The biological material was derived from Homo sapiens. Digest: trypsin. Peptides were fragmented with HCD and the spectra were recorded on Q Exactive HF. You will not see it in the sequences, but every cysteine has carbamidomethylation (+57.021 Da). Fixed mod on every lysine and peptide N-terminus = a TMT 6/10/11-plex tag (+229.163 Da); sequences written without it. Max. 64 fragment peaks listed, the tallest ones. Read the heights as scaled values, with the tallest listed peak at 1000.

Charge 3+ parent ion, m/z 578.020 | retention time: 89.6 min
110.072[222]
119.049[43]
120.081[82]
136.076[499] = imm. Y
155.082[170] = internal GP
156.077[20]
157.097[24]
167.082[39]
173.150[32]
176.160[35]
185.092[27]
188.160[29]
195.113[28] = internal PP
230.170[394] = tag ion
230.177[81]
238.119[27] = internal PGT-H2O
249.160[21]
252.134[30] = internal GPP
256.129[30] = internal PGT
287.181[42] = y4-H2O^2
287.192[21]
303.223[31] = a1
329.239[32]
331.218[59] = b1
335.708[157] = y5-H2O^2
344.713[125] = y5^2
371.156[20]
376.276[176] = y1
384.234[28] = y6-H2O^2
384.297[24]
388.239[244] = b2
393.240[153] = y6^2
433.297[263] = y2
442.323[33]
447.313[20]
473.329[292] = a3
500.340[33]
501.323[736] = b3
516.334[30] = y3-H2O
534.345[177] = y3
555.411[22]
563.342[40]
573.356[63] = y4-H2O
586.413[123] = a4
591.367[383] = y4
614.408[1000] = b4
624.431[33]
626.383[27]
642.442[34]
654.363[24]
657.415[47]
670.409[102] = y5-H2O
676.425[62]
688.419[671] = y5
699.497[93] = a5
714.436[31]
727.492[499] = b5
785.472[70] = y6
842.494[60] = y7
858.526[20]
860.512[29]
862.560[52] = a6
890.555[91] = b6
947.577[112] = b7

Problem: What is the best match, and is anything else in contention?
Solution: TGILLYGPPGTGK (confidence 99%)

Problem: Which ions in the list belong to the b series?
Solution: b1, b2, b3, b4, b5, b6 and b7.

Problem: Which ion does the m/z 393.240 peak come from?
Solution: The ion y6^2 accounts for m/z 393.240: the last 6 residues (PPGTGK), charge 2+.

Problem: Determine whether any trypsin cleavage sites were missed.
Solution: None present.

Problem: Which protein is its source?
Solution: Peroxisomal ATPase PEX1 (PEX1, O43933), residues 875 to 887.